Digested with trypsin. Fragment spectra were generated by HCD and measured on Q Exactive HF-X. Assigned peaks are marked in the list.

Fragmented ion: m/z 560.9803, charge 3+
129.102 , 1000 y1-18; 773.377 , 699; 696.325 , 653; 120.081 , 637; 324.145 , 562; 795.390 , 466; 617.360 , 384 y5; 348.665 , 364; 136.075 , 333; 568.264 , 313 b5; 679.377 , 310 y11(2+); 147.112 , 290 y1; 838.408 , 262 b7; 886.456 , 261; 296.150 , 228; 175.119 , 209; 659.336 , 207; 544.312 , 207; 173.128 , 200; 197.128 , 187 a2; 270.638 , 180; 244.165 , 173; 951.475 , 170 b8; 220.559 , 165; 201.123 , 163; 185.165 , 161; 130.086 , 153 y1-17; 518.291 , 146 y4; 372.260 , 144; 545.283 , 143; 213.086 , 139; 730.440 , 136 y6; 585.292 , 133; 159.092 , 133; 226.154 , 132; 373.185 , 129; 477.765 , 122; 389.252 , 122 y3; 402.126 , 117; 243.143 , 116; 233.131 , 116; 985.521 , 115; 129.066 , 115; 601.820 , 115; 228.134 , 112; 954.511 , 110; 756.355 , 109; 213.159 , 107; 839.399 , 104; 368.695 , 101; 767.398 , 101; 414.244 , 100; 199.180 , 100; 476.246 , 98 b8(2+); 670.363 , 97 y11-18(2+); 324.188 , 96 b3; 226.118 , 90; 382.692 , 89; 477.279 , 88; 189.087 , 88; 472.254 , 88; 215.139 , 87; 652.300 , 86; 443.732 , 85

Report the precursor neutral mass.
1679.919 Da, the result of (m/z minus 1.00728) times 3.

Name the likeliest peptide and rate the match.
[Gln->pyro-Glu]-QLVEDRNLLVENKK
Probability: 99%

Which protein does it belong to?
Pre-mRNA-splicing factor 18 (PRPF18, Q99633), residues 13 to 26.